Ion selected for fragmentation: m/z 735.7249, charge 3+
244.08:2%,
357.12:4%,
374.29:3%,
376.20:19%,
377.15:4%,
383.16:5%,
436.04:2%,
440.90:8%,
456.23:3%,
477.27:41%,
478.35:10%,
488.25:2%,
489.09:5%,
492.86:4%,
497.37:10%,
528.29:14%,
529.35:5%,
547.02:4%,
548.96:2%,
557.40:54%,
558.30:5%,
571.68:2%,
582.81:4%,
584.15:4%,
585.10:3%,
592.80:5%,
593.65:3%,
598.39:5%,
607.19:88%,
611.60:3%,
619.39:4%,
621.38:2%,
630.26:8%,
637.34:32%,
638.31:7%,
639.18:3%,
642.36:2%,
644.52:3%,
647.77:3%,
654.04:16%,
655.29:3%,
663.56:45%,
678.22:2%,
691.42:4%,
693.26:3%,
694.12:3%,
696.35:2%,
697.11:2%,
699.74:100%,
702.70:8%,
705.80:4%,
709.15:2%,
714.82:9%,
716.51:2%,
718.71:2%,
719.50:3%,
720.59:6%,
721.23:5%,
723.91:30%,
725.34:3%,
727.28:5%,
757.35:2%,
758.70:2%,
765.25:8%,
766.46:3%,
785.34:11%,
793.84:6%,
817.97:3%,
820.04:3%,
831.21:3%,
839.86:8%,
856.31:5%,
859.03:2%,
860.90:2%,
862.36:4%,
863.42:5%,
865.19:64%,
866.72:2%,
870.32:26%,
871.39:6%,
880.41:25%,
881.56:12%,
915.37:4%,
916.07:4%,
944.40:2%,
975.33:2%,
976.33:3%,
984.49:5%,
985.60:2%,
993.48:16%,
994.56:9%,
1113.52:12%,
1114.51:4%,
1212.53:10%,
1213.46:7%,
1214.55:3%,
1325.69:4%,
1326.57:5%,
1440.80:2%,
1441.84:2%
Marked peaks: b(9)(2+) (607.19) | b(13)(2+) (865.19) | b(8)(2+) (557.40) | b(10)(2+) (663.56) | y(2) (477.27) | y(3) (637.34) | b(6) (870.32) | y(5) (880.41) | y(1) (376.20) | y(6) (993.48) | b(3) (528.29) | y(5) iso1 (881.56) | b(8) (1113.52) | b(12)(2+) (785.34) | y(6)(2+) (497.37) | y(2) iso1 (478.35) | b(9) (1212.53) | y(6) iso1 (994.56) | y(4) (765.25) | y(12)(2+) (839.86) | b(9) iso1 (1213.46) | y(3) iso1 (638.31) | b(6) iso1 (871.39) | b(3) iso1 (529.35) | b(7) (984.49) | y(1) iso1 (377.15) | b(10) (1325.69) | b(14)(2+) (915.37) | b(8) iso1 (1114.51) | y(5)-H2O (862.36) | b(4) (642.36) | b(11) (1440.80) | b(11) iso1 (1441.84) | b(5) (757.35) | b(7) iso1 (985.60)
Possible identities:
- [+229.1629]-ANINDLNEVLDQC[+57.0215]TK[+229.1629]: 99%
Theoretical neutral mass: 2204.1513 Da | Error: +0.7 ppm | Matched intensity: 61% | Bonds covered: 12 of 14 | From protein: Exocyst complex component EXO84 (EXO84, P38261) | Residues: 248-262 | Species: Saccharomyces cerevisiae | Precursor neutral mass: 2204.153 Da | Stretches of unproven order: A1-I3

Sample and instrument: Taxonomy: Saccharomyces cerevisiae. Reduction (TCEP), alkylation (iodoacetamide), chloroform-methanol cleanup, trypsin digestion, Sep-Pak desalting, TMT 2-plex labelling, basic-pH C18 fractionation into super-fractions, nano-LC C18 on Orbitrap Fusion/Lumos with CID MS2 ion trap and SPS-HCD MS3 (multinotch). Recorded for this sample: run type: fraction series; method: TMT 2-plex, multinotch SPS-MS3, Orbitrap Fusion; fraction: super-fraction 1. Fragment masses are of low resolution, good to about 0.5 m/z.